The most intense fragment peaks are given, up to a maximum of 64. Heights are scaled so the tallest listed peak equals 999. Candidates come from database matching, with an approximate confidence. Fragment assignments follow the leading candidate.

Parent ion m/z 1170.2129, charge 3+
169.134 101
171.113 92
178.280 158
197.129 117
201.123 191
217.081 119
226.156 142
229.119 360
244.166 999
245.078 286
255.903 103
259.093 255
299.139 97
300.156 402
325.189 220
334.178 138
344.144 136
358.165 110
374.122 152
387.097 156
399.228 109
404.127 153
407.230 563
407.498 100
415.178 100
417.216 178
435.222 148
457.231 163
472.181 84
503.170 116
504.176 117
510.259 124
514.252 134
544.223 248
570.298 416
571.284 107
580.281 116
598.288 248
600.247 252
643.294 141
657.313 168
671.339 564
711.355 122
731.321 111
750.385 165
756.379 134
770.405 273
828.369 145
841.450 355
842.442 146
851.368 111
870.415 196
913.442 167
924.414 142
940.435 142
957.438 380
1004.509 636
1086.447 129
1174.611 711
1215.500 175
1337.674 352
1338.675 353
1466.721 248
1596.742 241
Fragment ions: {"y2": 244.166, "y3": 407.230, "y4": 570.298, "y5": 671.339, "y6": 770.405, "y7": 841.450, "y8": 1004.509, "y10": 1174.611, "y11": 1337.674, "y12": 1466.721, "b2": 229.119, "b3": 300.156, "b4": 399.228, "b5": 514.252, "b6": 643.294, "b7": 756.379, "b8": 870.415, "b9": 957.438, "y2-H2O": 226.156, "y27-NH3++": 1596.742, "b9-NH3": 940.435, "a2": 201.123, "PV-CO internal": 169.134, "AV internal": 171.113, "PV internal": 197.129, "DE-CO internal": 217.081, "DE internal": 245.078, "EE internal": 259.093, "PVQ internal": 325.189, "YGI internal": 334.178, "VDE internal": 344.144, "DEE internal": 374.122, "QC[Carbamidomethyl]D internal": 404.127, "YAVT internal": 435.222, "VDEL internal": 457.231, "C[Carbamidomethyl]DID internal": 504.176, "PVQC[Carbamidomethyl]D internal": 600.247, "y11 iso1": 1338.675}
Sequences that fit:
* VEAVDELNSPVQC[Carbamidomethyl]DIDEEEYGIYAVTYYPK | very high, 99%
Molecular formula: C156H230N34O56S
Error: +7.2 ppm
Cleavages seen: 18 of 29
Neutral mass: 3507.617 Da
Specificity: one end was not made by the enzyme
Stretches of unproven order: V1-E2, P10-E18, G21-I22, P29-K30

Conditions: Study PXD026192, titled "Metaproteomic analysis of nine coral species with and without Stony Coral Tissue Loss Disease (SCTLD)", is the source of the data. Coral skeleton with tissue was lysed in 5% SDS by brushing and tip sonication, then reduced (DTT), alkylated (CAA) and trypsin-digested on micro S-traps; label-free bottom-up LC-MS/MS on an Orbitrap Fusion Lumos. Recorded for this sample: organism: Diploria labyrinthiformis; material: coral nubbin (tissue with skeleton). The protein sample was treated with trypsin for digestion. Instrument used: Orbitrap Fusion Lumos.